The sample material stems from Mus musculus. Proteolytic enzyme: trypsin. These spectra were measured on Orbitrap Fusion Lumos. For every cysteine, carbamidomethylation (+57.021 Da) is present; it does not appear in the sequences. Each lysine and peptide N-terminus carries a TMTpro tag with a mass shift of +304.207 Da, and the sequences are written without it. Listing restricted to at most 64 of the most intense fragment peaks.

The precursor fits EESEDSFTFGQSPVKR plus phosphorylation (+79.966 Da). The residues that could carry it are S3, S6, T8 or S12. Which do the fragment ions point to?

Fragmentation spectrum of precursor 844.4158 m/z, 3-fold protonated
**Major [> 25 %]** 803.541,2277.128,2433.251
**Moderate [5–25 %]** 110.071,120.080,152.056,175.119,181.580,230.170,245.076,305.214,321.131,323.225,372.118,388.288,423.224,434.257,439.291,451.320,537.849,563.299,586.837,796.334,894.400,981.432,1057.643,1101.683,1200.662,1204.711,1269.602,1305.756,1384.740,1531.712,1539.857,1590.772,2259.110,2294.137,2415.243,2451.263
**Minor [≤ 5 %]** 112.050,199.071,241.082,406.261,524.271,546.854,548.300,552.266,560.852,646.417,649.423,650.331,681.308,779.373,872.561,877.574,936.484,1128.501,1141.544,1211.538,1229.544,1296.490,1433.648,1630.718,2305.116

With the modification at S12, the peptide reads EESEDSFTFGQS(ph)PVKR. Putting the modification on S12 matches b8 at 1229.544 and b10 at 1433.648; putting it on T8 does not. Agreement with b6 at 981.432, b7 at 1128.501 and b8 at 1229.544 is found for S12 but not for S6. Putting the modification on S12 matches b5 at 894.400, b6 at 981.432 and b7 at 1128.501; putting it on S3 does not.

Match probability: 99%
Annotation: 120.08 -> imm F, 175.12 -> y1, 305.21 -> intact tag, 406.26 -> a1, 434.26 -> b1, 563.30 -> b2, 650.33 -> b3, 779.37 -> b4, 803.54 -> y4, 872.56 -> y5-H3PO4, 894.40 -> b5, 981.43 -> b6, 1057.64 -> y7-H3PO4, 1128.50 -> b7, 1204.71 -> y8-H3PO4, 1211.54 -> b8-H2O, 1229.54 -> b8, 1305.76 -> y9-H3PO4, 1433.65 -> b10, 1539.86 -> y11-H3PO4, 1630.72 -> b12-H3PO4